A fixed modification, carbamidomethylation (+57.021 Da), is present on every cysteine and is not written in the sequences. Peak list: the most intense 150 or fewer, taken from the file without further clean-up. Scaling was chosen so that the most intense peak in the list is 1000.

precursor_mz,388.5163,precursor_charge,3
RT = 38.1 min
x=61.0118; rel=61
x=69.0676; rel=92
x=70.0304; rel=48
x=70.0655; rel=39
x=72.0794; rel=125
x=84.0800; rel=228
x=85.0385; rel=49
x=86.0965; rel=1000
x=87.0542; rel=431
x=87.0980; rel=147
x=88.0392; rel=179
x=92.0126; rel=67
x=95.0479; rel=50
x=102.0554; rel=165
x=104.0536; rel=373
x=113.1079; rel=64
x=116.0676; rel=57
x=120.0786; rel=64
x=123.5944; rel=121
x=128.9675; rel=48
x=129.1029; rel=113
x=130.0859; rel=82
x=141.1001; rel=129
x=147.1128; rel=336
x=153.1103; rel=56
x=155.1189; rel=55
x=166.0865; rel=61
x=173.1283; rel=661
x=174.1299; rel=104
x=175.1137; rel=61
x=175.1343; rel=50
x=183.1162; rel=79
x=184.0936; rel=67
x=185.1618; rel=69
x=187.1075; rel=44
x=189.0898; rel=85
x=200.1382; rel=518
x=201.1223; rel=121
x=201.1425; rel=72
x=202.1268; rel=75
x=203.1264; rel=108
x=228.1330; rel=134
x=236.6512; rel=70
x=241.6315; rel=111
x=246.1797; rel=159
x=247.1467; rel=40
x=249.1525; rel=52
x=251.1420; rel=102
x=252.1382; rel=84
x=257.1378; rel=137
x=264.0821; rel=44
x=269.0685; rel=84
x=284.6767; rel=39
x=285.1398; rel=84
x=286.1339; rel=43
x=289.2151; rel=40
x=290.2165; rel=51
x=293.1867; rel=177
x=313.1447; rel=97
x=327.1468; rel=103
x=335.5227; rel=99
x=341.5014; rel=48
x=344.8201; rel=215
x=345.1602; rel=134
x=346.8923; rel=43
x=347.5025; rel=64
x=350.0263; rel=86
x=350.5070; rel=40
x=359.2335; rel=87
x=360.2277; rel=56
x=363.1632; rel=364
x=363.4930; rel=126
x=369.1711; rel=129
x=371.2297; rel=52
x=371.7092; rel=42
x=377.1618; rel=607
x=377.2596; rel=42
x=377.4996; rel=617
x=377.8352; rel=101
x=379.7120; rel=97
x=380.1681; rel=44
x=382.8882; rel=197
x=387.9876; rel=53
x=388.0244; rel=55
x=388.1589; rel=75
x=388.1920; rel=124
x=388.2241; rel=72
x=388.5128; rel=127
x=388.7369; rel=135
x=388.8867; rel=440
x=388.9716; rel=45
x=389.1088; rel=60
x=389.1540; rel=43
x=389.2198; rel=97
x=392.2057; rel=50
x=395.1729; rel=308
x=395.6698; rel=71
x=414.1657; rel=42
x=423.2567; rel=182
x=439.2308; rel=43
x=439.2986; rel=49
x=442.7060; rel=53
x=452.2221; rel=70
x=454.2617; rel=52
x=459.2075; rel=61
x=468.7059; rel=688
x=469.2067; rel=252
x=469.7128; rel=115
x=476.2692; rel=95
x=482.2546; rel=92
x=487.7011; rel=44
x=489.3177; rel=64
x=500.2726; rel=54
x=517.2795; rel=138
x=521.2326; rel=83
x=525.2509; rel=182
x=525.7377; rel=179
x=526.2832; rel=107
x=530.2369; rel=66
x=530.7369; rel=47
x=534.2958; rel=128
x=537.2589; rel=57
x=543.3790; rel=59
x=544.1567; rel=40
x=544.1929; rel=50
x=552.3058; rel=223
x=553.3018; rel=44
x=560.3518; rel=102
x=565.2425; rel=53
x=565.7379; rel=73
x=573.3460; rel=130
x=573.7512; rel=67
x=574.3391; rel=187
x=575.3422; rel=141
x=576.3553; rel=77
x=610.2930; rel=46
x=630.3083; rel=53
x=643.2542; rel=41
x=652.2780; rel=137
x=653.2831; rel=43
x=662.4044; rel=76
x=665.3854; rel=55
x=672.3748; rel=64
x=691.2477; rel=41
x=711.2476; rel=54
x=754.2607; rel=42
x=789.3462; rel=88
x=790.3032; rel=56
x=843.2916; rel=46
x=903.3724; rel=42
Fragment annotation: 72.0794: immonium V | 84.0800: immonium K-NH3 | 86.0965: immonium L/I | 87.0542: a1 | 88.0392: immonium D | 104.0536: immonium M | 120.0786: immonium F | 123.5944: y2++ | 129.1029: y1-H2O | 130.0859: y1-NH3 | 147.1128: y1 | 200.1382: a2 | 201.1425: a2 isotope | 228.1330: b2 | 246.1797: y2 | 388.5128: parent+++ | 395.1729: y6++ | 468.7059: y7++ | 469.2067: y7++ isotope | 469.7128: y7++ 2nd isotope | 525.2509: y8++ | 537.2589: y4 | 652.2780: y5 | 653.2831: y5 isotope | 789.3462: y6
Putative peptide: NLFHDCMVK (prob. 99%)
Calculated mass: 1162.5263 Da; Explained intensity: 33%; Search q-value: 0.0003; Source protein: Peroxidase (L484_024421, W9SLL6); Location: 68-76; Order not shown by the fragments: C6-M7

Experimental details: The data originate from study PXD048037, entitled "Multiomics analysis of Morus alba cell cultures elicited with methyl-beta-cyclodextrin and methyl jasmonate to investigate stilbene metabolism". Organism(s): Morus alba. Sample conditions: material: suspension culture cells; extract: total protein, phenol extraction, tryptic digest; treatment: control (unelicited); time: 72 h. Digestion was done with trypsin. The mass spectrometer used was 6550 iFunnel Q-TOF LC/MS, with CID as the fragmentation method.